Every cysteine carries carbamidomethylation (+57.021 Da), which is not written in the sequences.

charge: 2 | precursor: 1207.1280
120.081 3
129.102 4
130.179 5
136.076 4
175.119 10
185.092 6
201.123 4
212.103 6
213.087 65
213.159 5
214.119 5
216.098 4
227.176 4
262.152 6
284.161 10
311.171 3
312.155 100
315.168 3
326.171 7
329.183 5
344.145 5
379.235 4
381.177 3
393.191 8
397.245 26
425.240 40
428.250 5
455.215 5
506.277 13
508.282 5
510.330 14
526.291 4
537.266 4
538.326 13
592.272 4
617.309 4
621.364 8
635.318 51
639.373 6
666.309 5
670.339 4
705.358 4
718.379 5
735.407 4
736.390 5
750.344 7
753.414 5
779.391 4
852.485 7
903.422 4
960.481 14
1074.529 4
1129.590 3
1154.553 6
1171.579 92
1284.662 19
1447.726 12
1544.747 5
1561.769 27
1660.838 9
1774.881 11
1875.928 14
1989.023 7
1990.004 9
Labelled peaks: 175.119 (y1 +R), 262.152 (y2 +S), 393.191 (y3 +M), 506.277 (y4 +I), 635.318 (y5 +E), 750.344 (y6 +D), 960.481 (y8 +PI), 1074.529 (y9 +N), 1171.579 (y10 +P), 1284.662 (y11 +I), 1447.726 (y12 +Y), 1561.769 (y13 +N), 1660.838 (y14 +V), 1774.881 (y15 +N), 1875.928 (y16 +T), 1989.023 (y17 +L), 213.087 (b2 +PD), 312.155 (b3 +V), 425.240 (b4 +I), 538.326 (b5 +L), 639.373 (b6 +T), 753.414 (b7 +N), 852.485 (b8 +V), 1129.590 (b10 +NY), 617.309 (y5-H2O), 1154.553 (y10-NH3), 1544.747 (y13-NH3), 621.364 (b6-H2O), 735.407 (b7-H2O), 736.390 (b7-NH3), 185.092 (a2), 284.161 (a3), 397.245 (a4), 510.330 (a5), 212.103 (internal-PN), 213.159 (internal-VI), 214.119 (internal-NV), 216.098 (internal-TN), 227.176 (internal-IL), 311.171 (internal-LTN-H2O), 315.168 (internal-TNV), 326.171 (internal-PID), 329.183 (internal-LTN), 428.250 (internal-LTNV), 455.215 (internal-PIDE), 537.266 (internal-PNPID), 666.309 (internal-PNPIDE), 136.076 (immonium Y)
Interpretation: PDVILTNVNYIPNPIDEIMSR (0.99)
Formula: C107H173N27O34S
Error: +2.3 ppm
Share of listed intensity explained: 91%
Backbone bonds with an ion: 18 of 20
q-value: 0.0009
Source protein: Iron compound ABC transporter, periplasmic iron compound-binding protein, putative (TDE_2234, Q73KI4)
Protein positions: 245-265
Observed mass: 2412.241 Da
Termini: one end was not made by the enzyme

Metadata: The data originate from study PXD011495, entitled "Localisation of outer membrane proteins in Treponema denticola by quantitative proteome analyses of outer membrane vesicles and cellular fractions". Sample source (organism): Treponema denticola ATCC 35405. Experimental condition: strain: ATCC 35405. The protein sample was treated with trypsin for digestion. Fragment spectra were generated by HCD and measured on Q Exactive.